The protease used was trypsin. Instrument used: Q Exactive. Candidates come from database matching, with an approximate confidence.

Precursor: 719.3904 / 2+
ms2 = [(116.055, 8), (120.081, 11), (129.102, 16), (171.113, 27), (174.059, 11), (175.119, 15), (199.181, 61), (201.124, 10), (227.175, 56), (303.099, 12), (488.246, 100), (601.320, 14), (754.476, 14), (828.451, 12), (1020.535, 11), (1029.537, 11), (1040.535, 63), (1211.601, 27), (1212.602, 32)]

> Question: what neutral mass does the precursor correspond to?
1436.766 Da, which is the difference m/z − 1.00728 multiplied by 2.

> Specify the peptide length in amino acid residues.
Number of residues: 13.

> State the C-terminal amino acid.
Arginine (R)

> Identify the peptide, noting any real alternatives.
ILGNPDNLIPTDR (confidence 99%)

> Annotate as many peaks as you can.
- 175.12: y_1
- 488.25: y_4
- 828.45: y_7
- 1040.54: y_9
- 1211.60: y_11
- 227.18: b_2
- 199.18: a_2
- 171.11: int. LG
- 1212.60: y_11 M+1

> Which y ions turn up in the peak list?
y1, y4, y7, y9 and y11.

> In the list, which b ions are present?
b2.

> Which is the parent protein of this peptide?
Uncharacterized protein (THAPSDRAFT_23960, B8C827, Thalassiosira pseudonana), residues 39 to 51.

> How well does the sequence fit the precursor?
Calculation gives m/z 719.3884, hence an error of +2.7 ppm.